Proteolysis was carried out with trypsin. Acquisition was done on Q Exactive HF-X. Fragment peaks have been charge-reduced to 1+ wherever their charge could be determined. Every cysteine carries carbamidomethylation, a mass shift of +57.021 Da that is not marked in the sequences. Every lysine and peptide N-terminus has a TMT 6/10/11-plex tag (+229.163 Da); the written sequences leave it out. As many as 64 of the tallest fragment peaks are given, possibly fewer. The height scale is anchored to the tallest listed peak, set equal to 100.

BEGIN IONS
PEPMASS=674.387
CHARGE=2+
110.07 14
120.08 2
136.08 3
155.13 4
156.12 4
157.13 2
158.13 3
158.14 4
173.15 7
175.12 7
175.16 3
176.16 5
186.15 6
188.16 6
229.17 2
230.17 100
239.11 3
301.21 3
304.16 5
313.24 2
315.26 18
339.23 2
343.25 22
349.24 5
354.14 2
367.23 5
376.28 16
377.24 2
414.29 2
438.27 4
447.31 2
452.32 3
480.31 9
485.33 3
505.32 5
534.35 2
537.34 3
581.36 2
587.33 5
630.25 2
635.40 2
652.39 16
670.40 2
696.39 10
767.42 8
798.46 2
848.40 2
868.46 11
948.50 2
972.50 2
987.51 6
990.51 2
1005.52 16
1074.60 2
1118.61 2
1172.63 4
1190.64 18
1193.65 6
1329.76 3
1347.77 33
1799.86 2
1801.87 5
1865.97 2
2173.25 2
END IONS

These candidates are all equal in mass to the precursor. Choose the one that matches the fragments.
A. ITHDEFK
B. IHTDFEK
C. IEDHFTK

B, that is, IHTDFEK.

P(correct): 99%
Fragment matches: 376.28 (y1), 505.32 (y2), 652.39 (y3), 767.42 (y4), 868.46 (y5), 1005.52 (y6), 343.25 (b1), 480.31 (b2), 581.36 (b3), 696.39 (b4), 972.50 (b6), 987.51 (y6-H2O), 315.26 (a1), 452.32 (a2), 1347.77 (prec), 354.14 (internal-HTD), 110.07 (imm(H)), 120.08 (imm(F)), 230.17 (whole tag)